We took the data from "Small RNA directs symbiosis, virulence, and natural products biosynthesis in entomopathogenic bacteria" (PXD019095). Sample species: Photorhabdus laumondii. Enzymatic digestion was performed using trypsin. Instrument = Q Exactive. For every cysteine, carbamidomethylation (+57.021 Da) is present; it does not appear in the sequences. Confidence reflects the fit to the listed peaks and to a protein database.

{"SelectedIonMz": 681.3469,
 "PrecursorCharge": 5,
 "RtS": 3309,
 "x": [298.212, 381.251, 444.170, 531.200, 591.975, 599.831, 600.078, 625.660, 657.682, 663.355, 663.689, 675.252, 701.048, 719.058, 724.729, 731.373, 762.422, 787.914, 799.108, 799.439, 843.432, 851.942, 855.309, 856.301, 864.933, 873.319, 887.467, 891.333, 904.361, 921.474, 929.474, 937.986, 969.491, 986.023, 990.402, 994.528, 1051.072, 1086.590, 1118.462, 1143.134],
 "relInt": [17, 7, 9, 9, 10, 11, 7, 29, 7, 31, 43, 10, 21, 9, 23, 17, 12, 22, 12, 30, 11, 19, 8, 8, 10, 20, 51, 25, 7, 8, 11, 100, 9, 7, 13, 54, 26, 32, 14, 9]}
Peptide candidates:
- DVNDSGSSEVQIALLTAQINHLQGHFSEHKK | 99%
Mods: none
Elemental formula: C146H232N44O50
Calculated monoisotopic mass: 3401.6964 Da
Error: +0.5 ppm
Backbone bonds with an ion: 15 of 30
Protein: Small ribosomal subunit protein uS15 (rpsO, Q7MYY9)
Taxon: Photorhabdus laumondii
Residues whose order the peaks leave open: D1-D4, G6-S7, S8-E9, N20-Q23, G24-K31
Explained peaks:
y8	969.491
y12^2+	731.373
y13^2+	787.914
y14^2+	851.942
y15^2+	887.467
y15^3+	591.975
y16^2+	937.986
y16^3+	625.660
y17^2+	994.528
y17^3+	663.355
y18^2+	1051.072
y18^3+	701.048
y19^2+	1086.590
y19^3+	724.729
y20^2+	1143.134
y20^3+	762.422
b4	444.170
b5	531.200
b7	675.252
b9	891.333
b10	990.402
b11	1118.462
y14-NH3^2+	843.432
y16-NH3^2+	929.474
y17-NH3^2+	986.023
b9-H2O	873.319
internal-IAL	298.212
y17^3+ iso1	663.689